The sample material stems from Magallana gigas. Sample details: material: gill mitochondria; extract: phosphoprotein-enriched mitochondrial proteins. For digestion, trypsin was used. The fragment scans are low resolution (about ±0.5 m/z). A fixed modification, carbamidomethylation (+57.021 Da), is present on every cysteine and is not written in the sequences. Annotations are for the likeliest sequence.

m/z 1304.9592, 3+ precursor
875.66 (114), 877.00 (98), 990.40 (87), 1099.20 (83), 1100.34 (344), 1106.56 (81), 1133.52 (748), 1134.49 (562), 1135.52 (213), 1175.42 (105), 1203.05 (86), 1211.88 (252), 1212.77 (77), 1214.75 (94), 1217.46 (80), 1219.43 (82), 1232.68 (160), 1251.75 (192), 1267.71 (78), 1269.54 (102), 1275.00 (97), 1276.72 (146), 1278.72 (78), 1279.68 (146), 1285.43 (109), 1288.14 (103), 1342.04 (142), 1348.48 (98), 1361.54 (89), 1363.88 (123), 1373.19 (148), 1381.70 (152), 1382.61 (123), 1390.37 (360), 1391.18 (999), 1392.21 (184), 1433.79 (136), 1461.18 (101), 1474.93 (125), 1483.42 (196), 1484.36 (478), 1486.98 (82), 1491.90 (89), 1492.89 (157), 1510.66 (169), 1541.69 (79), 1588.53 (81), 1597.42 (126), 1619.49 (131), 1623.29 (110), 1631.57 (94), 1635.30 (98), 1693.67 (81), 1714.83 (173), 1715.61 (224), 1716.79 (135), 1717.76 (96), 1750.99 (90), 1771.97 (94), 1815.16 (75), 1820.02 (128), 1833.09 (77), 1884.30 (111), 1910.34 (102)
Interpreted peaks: 875.66 [y16++]; 1133.52 [y10+]; 1134.49 [y10+ M+1]; 1232.68 [y11+]; 1381.70 [b14+]; 1382.61 [b14+ M+1]; 1390.37 [b27++]; 1391.18 [y25++]; 1483.42 [y27++]; 1510.66 [b15+]; 1714.83 [b17+]; 1771.97 [b18+]
Top hit: TLAAISSSTDPSSYEGFGPYMPGYSLVPYNDLAALEK isolated at M+1 (60%) or TLAAISSSTDPSSYEGFGPYMPGYSLVPYN(deam)DLAALEK (15%)
Precursor neutral mass: 3911.856 Da (M+1 peak)